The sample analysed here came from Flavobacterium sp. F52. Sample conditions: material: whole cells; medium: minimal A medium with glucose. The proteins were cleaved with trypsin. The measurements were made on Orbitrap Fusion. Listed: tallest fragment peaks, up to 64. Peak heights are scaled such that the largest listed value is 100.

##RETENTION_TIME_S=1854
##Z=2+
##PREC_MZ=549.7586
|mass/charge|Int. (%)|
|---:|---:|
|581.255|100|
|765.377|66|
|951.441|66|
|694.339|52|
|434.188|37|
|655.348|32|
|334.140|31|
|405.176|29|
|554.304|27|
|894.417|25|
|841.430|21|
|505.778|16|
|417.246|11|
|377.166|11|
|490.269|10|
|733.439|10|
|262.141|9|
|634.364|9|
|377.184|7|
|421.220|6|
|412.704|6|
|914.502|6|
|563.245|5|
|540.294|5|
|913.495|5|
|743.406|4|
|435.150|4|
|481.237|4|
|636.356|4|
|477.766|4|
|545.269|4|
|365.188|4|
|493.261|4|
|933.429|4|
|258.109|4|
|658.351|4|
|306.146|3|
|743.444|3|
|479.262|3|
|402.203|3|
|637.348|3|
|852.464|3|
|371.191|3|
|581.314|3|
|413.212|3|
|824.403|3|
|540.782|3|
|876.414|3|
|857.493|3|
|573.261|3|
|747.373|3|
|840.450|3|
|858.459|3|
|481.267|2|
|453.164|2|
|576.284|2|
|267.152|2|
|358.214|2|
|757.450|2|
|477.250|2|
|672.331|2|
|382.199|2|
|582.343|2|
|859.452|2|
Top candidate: FGEAIFGDDK
Est. probability: 0.99
Competing matches: nothing close
Chemical formula: C50H71N11O17
Precursor mass error: -0.3 ppm
Explained intensity: 64%
Bond coverage: 8 of 9
Protein match: Small ribosomal subunit protein uS4 (rpsD, A0A1G5J9B9)
Residues: 15-24
Order taken from the database: D9-K10
Peaks accounted for: 262.14 = y2, 377.17 = y3, 434.19 = y4, 581.26 = y5, 694.34 = y6, 765.38 = y7, 894.42 = y8, 951.44 = y9, 334.14 = b3, 405.18 = b4, 563.25 = y5-18, 747.37 = y7-18, 876.41 = y8-18, 933.43 = y9-18, 306.15 = a3, 377.18 = a4, 258.11 = internal GEA, 371.19 = internal GEAI, 435.15 = internal FGDD